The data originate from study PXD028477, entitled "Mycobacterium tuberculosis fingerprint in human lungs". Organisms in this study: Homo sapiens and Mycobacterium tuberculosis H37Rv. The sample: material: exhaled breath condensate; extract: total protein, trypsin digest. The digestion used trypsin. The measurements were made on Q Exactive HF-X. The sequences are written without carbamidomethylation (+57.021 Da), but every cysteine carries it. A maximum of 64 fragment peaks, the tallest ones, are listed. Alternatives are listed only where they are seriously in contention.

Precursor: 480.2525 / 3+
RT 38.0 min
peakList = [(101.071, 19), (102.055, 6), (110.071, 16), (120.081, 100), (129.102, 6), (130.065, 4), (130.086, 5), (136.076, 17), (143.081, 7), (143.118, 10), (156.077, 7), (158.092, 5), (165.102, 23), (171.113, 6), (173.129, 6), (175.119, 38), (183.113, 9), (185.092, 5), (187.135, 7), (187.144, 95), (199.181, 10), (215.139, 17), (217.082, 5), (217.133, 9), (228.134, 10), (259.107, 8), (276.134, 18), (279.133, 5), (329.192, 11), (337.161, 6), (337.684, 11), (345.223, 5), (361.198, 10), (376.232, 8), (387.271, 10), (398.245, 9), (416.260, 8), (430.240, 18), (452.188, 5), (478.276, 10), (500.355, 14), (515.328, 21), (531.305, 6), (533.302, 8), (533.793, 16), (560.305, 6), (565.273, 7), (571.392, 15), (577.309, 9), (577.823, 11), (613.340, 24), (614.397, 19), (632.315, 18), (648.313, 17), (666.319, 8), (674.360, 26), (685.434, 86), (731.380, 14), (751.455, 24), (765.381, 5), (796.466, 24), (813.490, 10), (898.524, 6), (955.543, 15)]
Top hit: AAGHN(+0.98)ITVPFTPGR
Confidence: 0.98
Other possibilities: nothing close
Modifications: deamidation on N5
Elemental formula: C64H99N19O19
Share of listed intensity explained: 31%
Bonds covered: 10 of 13
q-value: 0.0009
Protein match: Catalase-peroxidase (katG, P9WIE5)
Organism: Mycobacterium tuberculosis
Precursor neutral mass: 1437.736 Da
Interpreted peaks: 110.071 is imm. H; 120.081 is imm. F; 143.081 is b2; 158.092 is y1-NH3; 165.102 is y3 2+; 175.119 is y1; 329.192 is y3; 337.161 is b4; 337.684 is y6 2+; 430.240 is y4; 452.188 is b5; 565.273 is b6; 577.309 is y5; 648.313 is b7-H2O; 666.319 is b7; 674.360 is y6; 765.381 is b8